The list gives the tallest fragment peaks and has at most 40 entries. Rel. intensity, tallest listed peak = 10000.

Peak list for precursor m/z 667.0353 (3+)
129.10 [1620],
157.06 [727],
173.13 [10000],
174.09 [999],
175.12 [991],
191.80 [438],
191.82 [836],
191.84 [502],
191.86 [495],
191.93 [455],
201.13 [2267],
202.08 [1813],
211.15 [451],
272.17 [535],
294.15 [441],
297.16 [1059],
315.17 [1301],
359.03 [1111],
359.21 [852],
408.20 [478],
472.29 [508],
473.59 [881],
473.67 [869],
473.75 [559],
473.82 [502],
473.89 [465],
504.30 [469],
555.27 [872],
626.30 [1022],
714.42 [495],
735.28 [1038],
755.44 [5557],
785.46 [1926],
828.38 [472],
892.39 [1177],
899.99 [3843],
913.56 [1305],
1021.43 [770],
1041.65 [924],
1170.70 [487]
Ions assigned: y1 (175.12), y2 (272.17), y3 (359.21), y4 (472.29), y6 (714.42), y7 (785.46), y8 (913.56), y9 (1041.65), y10 (1170.70), y13^2 (755.44), y16^2 (899.99), b2 (201.13), a2 (173.13), internal PL (211.15)
Likeliest peptide: SISSDPLEEKKALEISPR - almost certain, 99%
Chemical formula: C86H147N23O31 | Intensity explained: 59% | Backbone bonds with an ion: 11 of 17 | Protein match: Structure-specific endonuclease subunit SLX4 (SLX4, Q8IY92) | Protein positions: 1170-1187 | Organism: Homo sapiens | Observed mass: 1998.084 Da | Residues the ladder does not order: S1-I2, S3-D5, P6-E8, L13-E14

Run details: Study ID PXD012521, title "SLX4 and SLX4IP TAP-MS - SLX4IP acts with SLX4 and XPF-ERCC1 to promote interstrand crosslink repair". The material is from Homo sapiens. Sample conditions: strain: HEK293T; material: cells; treatment: mitomycin C; dose: 100 ng/ml; time: 24 h; extract: tandem affinity purification (streptavidin and S-protein beads). Peptides were produced with trypsin as the protease. Spectra were acquired by HCD fragmentation; the instrument was Q Exactive.